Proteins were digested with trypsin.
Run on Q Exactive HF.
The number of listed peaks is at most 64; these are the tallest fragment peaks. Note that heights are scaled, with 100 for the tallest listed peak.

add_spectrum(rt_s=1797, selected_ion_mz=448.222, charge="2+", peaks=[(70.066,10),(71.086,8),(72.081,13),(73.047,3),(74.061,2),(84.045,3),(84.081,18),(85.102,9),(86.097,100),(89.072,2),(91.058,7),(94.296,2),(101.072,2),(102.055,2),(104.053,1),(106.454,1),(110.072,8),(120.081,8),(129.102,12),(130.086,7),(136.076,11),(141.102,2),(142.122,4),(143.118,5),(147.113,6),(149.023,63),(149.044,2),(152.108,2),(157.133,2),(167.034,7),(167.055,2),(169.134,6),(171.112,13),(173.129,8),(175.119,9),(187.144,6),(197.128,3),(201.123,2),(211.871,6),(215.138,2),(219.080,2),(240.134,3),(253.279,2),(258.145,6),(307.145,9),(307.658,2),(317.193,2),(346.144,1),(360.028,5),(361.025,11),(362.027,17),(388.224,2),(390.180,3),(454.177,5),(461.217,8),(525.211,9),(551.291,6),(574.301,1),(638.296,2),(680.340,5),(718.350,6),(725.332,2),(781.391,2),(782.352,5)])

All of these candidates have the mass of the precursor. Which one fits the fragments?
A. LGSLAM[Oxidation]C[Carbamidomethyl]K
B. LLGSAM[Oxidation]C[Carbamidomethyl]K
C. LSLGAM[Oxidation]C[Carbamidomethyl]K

Final answer: A, LGSLAM[Oxidation]C[Carbamidomethyl]K. In terms of matched b and y ions, the counts are 9 for A, 5 for B and 6 for C.

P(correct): 99%
Identified fragments:
m/z 84.081: imm K-NH3
m/z 86.097: imm L/I
m/z 104.053: imm M
m/z 129.102: y1-H2O
m/z 130.086: y1-NH3
m/z 143.118: a2
m/z 147.113: y1
m/z 171.112: b2
m/z 240.134: b3-H2O
m/z 258.145: b3
m/z 307.145: y2
m/z 390.180: y3-CH4SO
m/z 454.177: y3
m/z 461.217: y4-CH4SO
m/z 525.211: y4
m/z 574.301: y5-CH4SO
m/z 638.296: y5
m/z 718.350: y7-CH4SO
m/z 725.332: y6
m/z 782.352: y7